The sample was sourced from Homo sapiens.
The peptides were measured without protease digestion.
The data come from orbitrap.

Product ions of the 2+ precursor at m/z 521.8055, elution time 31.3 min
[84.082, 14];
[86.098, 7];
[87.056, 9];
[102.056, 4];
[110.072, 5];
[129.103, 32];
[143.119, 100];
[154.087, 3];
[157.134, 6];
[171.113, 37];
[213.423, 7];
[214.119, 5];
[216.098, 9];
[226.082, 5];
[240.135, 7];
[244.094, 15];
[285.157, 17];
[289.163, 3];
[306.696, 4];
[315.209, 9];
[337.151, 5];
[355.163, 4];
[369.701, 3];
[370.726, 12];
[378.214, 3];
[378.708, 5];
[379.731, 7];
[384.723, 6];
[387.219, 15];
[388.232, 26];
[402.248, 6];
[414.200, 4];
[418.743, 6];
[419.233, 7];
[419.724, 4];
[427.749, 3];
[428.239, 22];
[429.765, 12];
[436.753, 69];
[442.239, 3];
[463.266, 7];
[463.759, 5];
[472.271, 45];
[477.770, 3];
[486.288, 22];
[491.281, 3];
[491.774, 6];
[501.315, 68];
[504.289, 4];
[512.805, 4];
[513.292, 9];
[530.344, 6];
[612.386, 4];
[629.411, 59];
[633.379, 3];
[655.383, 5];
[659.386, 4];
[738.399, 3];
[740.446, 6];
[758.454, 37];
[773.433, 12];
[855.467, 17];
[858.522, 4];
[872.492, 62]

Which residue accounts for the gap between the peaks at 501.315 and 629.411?
A gap of 128.096 fits lysine (K), residue mass 128.095.

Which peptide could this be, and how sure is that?
1. AVNEKINRV (99%)

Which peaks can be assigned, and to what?
143.119 a2 | 436.753 y7++ | 501.315 y4 | 872.492 y7 | 629.411 y5 | 758.454 y6 | 171.113 b2 | 388.232 y3 | 428.239 y7-NH3++ | 486.288 y8++ | 855.467 y7-NH3 | 285.157 b3 | 244.094 int NE | 84.082 imm(K-NH3) | 370.726 y6-H2O++ | 513.292 prec-NH3++ | 87.056 imm(N) | 315.209 y5++ | 216.098 int NE-CO | 463.266 b8++ | 86.098 imm(L/I) | 379.731 y6++ | 740.446 y6-H2O | 226.082 int NE-H2O | 214.119 int VN | 655.383 b6 | 414.200 b4 | 612.386 y5-NH3 | 306.696 y5-NH3++ | 102.056 imm(E) | 512.805 prec-H2O++ | 427.749 y7-H2O++ | 477.770 y8-NH3++

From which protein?
Pantothenate kinase 3 (PANK3, Q9H999), residues 309 to 317.